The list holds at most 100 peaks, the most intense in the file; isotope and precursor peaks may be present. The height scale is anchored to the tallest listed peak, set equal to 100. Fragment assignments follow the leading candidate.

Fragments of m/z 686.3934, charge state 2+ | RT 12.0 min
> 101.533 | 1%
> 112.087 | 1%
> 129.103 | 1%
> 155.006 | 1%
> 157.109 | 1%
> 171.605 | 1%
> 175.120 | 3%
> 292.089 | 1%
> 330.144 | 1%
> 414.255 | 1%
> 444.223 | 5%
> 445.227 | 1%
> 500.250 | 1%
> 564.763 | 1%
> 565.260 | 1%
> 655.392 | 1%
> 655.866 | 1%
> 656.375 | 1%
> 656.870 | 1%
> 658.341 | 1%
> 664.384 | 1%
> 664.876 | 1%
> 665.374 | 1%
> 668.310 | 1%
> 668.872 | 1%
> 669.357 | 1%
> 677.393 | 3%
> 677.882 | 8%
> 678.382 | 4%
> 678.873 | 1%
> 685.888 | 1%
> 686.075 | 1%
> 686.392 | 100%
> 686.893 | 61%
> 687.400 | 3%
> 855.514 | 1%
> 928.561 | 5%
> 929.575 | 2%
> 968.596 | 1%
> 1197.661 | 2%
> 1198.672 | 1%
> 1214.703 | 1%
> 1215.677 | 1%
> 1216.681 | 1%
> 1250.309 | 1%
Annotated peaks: {"175.120": "y1", "928.561": "y9", "1215.677": "y12", "444.223": "b4", "855.514": "b8", "968.596": "b9", "1197.661": "b12", "157.109": "y1-H2O", "330.144": "y3-NH3", "500.250": "y5-NH3", "677.393": "p-H2O++", "677.882": "p-NH3++", "686.392": "p++", "112.087": "imm. R-NH3", "445.227": "b4 13C", "678.382": "p-NH3++ 13C", "686.893": "p++ 13C", "687.400": "p++ 13C2", "1198.672": "b12 13C", "1216.681": "y12 13C"}
Leading candidate: RTADKAVILGGDR
Confidence: 90%
PTMs: none
Elemental formula: C57H102N20O19
Monoisotopic mass: 1370.7630 Da
Precursor mass error: +6.7 ppm
Explained intensity: 94%
Cleavages seen: 5 of 12
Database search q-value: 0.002
Measured neutral mass: 1370.772 Da
Order not fixed by the main ion series: T2-D4, K5-I8, G10-D12

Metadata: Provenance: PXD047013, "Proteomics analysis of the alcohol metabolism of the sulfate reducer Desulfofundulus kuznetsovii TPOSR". Organism(s): Desulfofundulus sp. TPOSR. Sample details: strain: TPOSR (DSM 110707); genome: GCF_011393055.1; material: cells; treatment: lactate (20 mM) as electron donor; time: mid-exponential phase. Cleavage enzyme: trypsin. Instrument = Orbitrap Exploris 480; fragmentation = HCD.